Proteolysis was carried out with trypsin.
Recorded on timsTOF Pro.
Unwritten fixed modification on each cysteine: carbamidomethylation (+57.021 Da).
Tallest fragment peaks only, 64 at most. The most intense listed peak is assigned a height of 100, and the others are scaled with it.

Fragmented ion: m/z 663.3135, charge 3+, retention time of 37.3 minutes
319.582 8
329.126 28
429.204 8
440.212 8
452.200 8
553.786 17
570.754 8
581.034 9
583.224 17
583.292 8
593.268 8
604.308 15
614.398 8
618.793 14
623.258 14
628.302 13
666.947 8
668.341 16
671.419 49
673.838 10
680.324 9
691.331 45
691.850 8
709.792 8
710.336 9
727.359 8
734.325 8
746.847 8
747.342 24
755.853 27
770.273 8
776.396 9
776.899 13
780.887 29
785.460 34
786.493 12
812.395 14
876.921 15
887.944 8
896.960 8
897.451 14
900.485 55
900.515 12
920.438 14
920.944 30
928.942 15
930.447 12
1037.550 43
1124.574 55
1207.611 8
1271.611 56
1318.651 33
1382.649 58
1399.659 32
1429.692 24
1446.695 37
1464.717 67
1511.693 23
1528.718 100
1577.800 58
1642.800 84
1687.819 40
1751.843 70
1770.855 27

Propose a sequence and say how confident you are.
MSQLEQM[+15.9949]SHDNGNLVLR
Posterior probability: 0.99

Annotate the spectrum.
614.398,y(5)
671.419,y(6)
785.460,y(7)
900.485,y(8)
1037.550,y(9)
1124.574,y(10)
1271.611,y(11)
1399.659,y(12)
1528.718,y(13)
928.942,y(16)^2
553.786,y(10)-18^2
1207.611,y(11)-64
1382.649,y(12)-17
691.331,y(12)-18^2
1464.717,y(13)-64
1511.693,y(13)-17
755.853,y(13)-18^2
1577.800,y(14)-64
812.395,y(14)-18^2
1751.843,y(15)-18
876.921,y(15)-17^2
920.438,y(16)-17^2
329.126,b(3)-18
920.944,y(16)-17^2 M+1

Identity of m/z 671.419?
The signal at m/z 671.419 is annotated y(6): the last 6 residues (GNLVLR), charge 1+.